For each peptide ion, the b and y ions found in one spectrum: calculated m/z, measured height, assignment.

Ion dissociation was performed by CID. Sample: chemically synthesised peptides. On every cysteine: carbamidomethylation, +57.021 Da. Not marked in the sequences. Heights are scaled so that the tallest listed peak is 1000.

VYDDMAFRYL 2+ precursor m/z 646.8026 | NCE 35
581.2553 = 1000 = b9^2+
998.4400 = 960 = b8
1030.4662 = 860 = y8
669.3719 = 820 = y5
598.3348 = 780 = y4
624.2334 = 780 = b5
451.2664 = 580 = y3
295.1652 = 520 = y2
695.2705 = 420 = b6
515.7368 = 360 = y8^2+
499.7237 = 240 = b8^2+
842.3389 = 240 = b7
915.4393 = 240 = y7
800.4124 = 210 = y6
263.1390 = 190 = b2
493.1929 = 150 = b4
378.1660 = 130 = b3
597.2684 = 130 = y9^2+
1161.5034 = 130 = b9
1193.5295 = 30 = y9
400.7098 = 20 = y6^2+

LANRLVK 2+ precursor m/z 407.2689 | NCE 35
667.4250 = 1000 = b6
147.1128 = 323 = y1
629.4093 = 292 = y5
350.7269 = 229 = y6^2+
568.3566 = 208 = b5
315.2083 = 135 = y5^2+
185.1284 = 125 = b2
700.4464 = 94 = y6
455.2725 = 83 = b4
246.1812 = 73 = y2
334.2161 = 73 = b6^2+
359.2653 = 73 = y3
515.3664 = 73 = y4
228.1399 = 31 = b4^2+
284.6819 = 31 = b5^2+
299.1714 = 31 = b3
258.1868 = 21 = y4^2+

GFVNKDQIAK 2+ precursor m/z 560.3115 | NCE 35
458.2665 = 1000 = y8^2+
816.4574 = 730 = y7
574.3195 = 410 = y5
661.3304 = 410 = b6
973.5101 = 340 = b9
408.7323 = 300 = y7^2+
459.2926 = 290 = y4
531.8007 = 260 = y9^2+
702.4145 = 260 = y6
902.4730 = 260 = b8
915.5258 = 240 = y8
205.0972 = 190 = b2
218.1499 = 180 = y2
789.3890 = 150 = b7
304.1656 = 120 = b3
331.2340 = 90 = y3
546.3035 = 90 = b5
418.2085 = 50 = b4
451.7402 = 40 = b8^2+
487.2587 = 30 = b9^2+
273.6554 = 10 = b5^2+
351.7109 = 10 = y6^2+

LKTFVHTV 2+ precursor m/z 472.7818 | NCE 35
703.3774 = 1000 = y6
242.1863 = 410 = b2
455.2613 = 300 = y4
414.2423 = 250 = b7^2+
356.1928 = 150 = y3
602.3297 = 140 = y5
416.2398 = 130 = y7^2+
726.4297 = 130 = b6
219.1339 = 90 = y2
589.3708 = 80 = b5
343.2340 = 70 = b3
363.7185 = 30 = b6^2+
490.3024 = 30 = b4
831.4723 = 20 = y7
827.4774 = 10 = b7

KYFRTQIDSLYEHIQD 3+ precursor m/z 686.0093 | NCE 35
964.4629 = 1000 = y15^2+
897.9623 = 810 = b14^2+
841.4203 = 350 = b13^2+
882.9312 = 250 = y14^2+
526.7798 = 220 = b8^2+
804.3522 = 130 = y6
1004.4683 = 120 = y8
626.8379 = 70 = b10^2+
262.1034 = 50 = y2
469.2664 = 50 = b7^2+
512.2463 = 50 = y4
570.2958 = 50 = b9^2+
708.3695 = 50 = b11^2+
772.8908 = 50 = b12^2+
961.9916 = 40 = b15^2+
1119.4952 = 40 = y9
375.1874 = 30 = y3
809.3970 = 30 = y13^2+
824.4413 = 30 = b6
917.4363 = 30 = y7
412.7243 = 20 = b6^2+
595.3351 = 20 = b4
696.3828 = 20 = b5
937.5254 = 20 = b7
1052.5524 = 20 = b8

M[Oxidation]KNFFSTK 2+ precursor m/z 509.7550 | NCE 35
743.3723 = 1000 = y6
629.3293 = 326 = y5
335.1925 = 245 = y3
482.2609 = 224 = y4
276.1376 = 163 = b2
872.3971 = 143 = b7
684.3174 = 122 = b5
390.1806 = 102 = b3
248.1605 = 82 = y2
771.3494 = 82 = b6
871.4672 = 82 = y7
436.7022 = 61 = b7^2+
537.2490 = 61 = b4
372.1898 = 41 = y6^2+
147.1128 = 20 = y1

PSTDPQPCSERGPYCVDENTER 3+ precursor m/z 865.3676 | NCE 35
1097.4680 = 1000 = y18^2+
984.9124 = 340 = y16^2+
401.1667 = 110 = b4
1205.5054 = 80 = y20^2+
648.2947 = 60 = y5
1154.9814 = 60 = y19^2+
1249.0214 = 60 = y21^2+
856.3707 = 50 = y14^2+
973.9040 = 30 = b17^2+
626.2780 = 20 = b6
748.3334 = 20 = y12^2+
1048.9417 = 20 = y17^2+
1099.4360 = 20 = b10
519.2521 = 10 = y4
656.7830 = 10 = b12^2+
763.3217 = 10 = y6
812.8546 = 10 = y13^2+
936.3860 = 10 = y15^2+
1145.9706 = 10 = b20^2+
1210.4919 = 10 = b21^2+